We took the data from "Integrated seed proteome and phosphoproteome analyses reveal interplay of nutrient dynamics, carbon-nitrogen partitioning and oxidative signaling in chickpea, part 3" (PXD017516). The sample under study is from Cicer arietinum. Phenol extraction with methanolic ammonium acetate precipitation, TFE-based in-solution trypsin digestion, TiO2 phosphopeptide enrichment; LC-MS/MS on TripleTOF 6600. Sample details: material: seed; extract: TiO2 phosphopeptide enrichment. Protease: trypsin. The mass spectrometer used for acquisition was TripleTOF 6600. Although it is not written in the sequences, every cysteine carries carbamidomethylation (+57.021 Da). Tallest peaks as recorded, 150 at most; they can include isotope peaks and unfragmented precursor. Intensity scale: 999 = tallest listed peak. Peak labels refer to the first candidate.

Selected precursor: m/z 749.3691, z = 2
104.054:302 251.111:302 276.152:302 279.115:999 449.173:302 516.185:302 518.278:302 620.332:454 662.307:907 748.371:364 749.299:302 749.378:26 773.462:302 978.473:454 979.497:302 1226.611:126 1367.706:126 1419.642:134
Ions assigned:
m/z 276.152: y_2
m/z 518.278: y_4
m/z 978.473: y_8
m/z 279.115: b_2
m/z 104.054: M immonium
Potential peptides:
#1 MFIQMVETELEK, probable, 90%
Modifications: none
Monoisotopic mass: 1496.7255 Da
Explained intensity: 37%
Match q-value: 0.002
Source protein: Pyrophosphate--fructose 6-phosphate 1-phosphotransferase subunit beta (LOC101491165, A0A1S2YNV5)
Position in protein: 409-420
Protein's organism: Cicer arietinum
Stretches of unproven order: M1-F2, I3-Q4, M5-T8, E9-L10, E11-K12